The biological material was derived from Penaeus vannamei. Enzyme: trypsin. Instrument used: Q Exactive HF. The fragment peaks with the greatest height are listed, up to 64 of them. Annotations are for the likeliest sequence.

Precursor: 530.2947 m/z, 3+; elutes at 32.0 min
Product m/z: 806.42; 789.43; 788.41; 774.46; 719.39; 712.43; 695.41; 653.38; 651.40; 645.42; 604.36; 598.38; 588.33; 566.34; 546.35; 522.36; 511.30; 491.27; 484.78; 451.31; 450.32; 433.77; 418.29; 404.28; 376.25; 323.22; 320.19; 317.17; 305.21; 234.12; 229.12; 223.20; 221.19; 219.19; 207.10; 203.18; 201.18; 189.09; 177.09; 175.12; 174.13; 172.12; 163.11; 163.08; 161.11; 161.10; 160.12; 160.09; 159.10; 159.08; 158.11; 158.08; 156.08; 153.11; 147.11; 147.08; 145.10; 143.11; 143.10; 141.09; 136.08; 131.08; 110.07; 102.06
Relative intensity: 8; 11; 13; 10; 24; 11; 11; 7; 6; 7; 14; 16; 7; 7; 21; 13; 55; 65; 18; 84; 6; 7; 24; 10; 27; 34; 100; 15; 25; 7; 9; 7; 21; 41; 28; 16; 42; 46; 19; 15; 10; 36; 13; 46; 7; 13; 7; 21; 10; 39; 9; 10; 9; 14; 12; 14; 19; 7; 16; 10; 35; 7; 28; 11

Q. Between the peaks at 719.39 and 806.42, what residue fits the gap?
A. Gap 87.03: serine (S), residue mass 87.03.

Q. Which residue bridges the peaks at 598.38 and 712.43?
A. The peaks are 114.05 apart, matching asparagine (N) with residue mass 114.04.

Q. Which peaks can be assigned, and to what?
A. b1 376.25 | y1 451.31 | b2 491.27 | y2 598.38 | b3 604.36 | y3-NH3 695.41 | y3 712.43 | b4 719.39 | b5-H2O 788.41 | b5 806.42

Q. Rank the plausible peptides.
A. [iTRAQ8plex]-ADIDSANFK[iTRAQ8plex]
Chance of being right: 0.99

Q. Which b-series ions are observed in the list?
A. b1, b2, b3, b4 and b5.

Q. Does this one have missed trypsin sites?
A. No missed cleavages.

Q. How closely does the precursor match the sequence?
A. With a calculated m/z of 530.2979, the error comes to -6.0 ppm.